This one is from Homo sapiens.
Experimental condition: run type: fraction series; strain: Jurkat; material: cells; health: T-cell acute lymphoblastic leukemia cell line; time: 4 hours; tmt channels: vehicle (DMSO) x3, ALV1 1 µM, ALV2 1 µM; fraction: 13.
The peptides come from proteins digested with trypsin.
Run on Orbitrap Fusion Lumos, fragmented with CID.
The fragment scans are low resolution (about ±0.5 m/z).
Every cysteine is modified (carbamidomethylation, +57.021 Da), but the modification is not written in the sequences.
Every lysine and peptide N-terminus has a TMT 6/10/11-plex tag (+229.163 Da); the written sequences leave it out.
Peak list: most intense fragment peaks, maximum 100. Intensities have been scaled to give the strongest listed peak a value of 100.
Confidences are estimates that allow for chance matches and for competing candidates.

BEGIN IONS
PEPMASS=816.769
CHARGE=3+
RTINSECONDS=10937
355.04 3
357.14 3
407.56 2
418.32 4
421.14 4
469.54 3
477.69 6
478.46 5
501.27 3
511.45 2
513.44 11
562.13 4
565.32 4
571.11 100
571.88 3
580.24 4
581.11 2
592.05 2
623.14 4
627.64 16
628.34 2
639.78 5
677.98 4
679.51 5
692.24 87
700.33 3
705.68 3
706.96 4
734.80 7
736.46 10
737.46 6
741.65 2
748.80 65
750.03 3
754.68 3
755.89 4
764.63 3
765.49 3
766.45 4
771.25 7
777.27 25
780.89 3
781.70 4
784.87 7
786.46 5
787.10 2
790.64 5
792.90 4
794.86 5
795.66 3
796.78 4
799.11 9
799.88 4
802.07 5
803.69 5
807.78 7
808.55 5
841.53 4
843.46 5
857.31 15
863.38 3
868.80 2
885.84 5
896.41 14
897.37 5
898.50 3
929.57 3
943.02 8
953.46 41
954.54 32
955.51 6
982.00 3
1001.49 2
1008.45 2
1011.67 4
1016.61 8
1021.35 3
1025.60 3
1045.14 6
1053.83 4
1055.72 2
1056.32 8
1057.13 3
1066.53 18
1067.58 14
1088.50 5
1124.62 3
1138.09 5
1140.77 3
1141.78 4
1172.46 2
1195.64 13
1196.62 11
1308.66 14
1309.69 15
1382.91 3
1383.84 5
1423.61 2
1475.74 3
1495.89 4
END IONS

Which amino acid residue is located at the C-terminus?
R (arginine).

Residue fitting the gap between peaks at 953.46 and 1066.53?
That is a gap of 113.07, so it matches leucine or isoleucine (L/I) (residue mass 113.08).

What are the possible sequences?
RDNLLIADIELGCGNFGSVR
Estimated probability: 0.99

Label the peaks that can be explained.
571.11  b8++
692.24  b10++
748.80  b11++
953.46  y9
777.27  b12++
1066.53  y10
627.64  b9++
857.31  b13++
1067.58  y10 isotope
896.41  y8
1308.66  y12
1195.64  y11
513.44  b7++
1196.62  y11 isotope
736.46  y7
737.46  y7 isotope
897.37  y8 isotope
841.53  b5
418.32  y4
1495.89  b11
565.32  y5
1025.60  b7
1140.77  b8
1382.91  b10
501.27  b2
1423.61  y13

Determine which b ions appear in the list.
b2, b5, b7, b8, b9, b10, b11, b12 and b13.